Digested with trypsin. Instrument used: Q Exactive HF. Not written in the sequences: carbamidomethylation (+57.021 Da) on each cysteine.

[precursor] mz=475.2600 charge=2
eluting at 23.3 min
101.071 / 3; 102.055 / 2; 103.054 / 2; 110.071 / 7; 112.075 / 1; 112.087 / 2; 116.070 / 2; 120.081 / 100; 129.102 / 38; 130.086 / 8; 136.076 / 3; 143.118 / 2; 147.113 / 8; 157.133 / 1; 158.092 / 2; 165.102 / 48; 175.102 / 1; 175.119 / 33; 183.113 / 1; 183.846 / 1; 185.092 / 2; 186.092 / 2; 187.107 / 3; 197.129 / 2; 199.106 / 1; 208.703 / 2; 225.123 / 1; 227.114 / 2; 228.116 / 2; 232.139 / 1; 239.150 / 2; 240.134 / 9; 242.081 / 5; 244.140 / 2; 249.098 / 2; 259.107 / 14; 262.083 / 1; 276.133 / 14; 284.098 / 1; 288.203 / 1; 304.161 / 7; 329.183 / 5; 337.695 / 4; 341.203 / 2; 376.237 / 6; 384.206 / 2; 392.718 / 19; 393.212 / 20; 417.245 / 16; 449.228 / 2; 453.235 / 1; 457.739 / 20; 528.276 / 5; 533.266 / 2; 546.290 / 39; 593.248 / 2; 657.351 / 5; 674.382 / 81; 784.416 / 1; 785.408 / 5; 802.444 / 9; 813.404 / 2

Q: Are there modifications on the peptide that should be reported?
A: Nope.

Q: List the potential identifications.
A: FQKELER, probability 0.99

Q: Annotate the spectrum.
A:
- y1, 175.12
- y2, 304.16
- y3, 417.25
- y4, 546.29
- y5, 674.38
- y5^2+, 337.70
- y6, 802.44
- b2, 276.13
- b4, 533.27
- y1-NH3, 158.09
- y4-H2O, 528.28
- y5-NH3, 657.35
- y5-NH3^2+, 329.18
- y6-NH3, 785.41
- y6-H2O^2+, 392.72
- y6-NH3^2+, 393.21
- b2-NH3, 259.11
- a3, 376.24
- Q immonium, 101.07
- E immonium, 102.06
- R-NH3 immonium, 112.09
- F immonium, 120.08

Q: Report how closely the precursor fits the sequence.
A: Theoretical m/z 475.2587; mass error +2.7 ppm.

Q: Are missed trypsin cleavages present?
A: 1 (after K3).

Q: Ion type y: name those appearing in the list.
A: y1, y2, y3, y4, y5 and y6.